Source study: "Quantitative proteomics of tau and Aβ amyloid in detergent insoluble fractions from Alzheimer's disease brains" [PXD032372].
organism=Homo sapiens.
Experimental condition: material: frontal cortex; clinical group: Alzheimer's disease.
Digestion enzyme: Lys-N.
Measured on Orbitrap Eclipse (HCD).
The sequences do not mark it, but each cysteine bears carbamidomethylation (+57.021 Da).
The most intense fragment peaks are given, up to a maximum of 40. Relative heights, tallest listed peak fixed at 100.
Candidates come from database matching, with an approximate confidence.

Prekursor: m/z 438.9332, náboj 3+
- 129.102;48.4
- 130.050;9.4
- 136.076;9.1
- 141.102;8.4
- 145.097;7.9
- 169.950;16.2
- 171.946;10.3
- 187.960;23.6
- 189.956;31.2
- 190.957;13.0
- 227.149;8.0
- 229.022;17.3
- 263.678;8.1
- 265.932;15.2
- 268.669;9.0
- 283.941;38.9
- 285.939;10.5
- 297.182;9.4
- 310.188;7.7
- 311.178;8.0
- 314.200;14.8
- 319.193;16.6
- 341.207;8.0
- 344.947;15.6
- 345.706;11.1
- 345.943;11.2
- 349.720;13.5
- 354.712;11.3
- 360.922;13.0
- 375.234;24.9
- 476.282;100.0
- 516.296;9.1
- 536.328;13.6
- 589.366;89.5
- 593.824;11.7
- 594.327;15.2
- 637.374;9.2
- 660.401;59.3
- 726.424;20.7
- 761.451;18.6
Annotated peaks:
mz,ion
476.282,y_4
589.366,y_5
660.401,y_6
375.234,y_3
726.424,b_7
761.451,y_7
319.193,b_6-H2O 2+
536.328,b_5-H2O
354.712,b_7-H2O 2+
637.374,b_6-H2O
268.669,b_5-H2O 2+
227.149,b_4 2+
Peptide call: KRAPTTALTLRS
Confidence: almost certain, 99%
Not ruled out: none close
Mods: none; Error: -0.1 ppm; Matched intensity: 48%; Bond coverage: 6 of 11; Protein: SH3 and multiple ankyrin repeat domains protein 2 (SHANK2, Q9UPX8); Location: 738-749; Precursor neutral mass: 1313.778 Da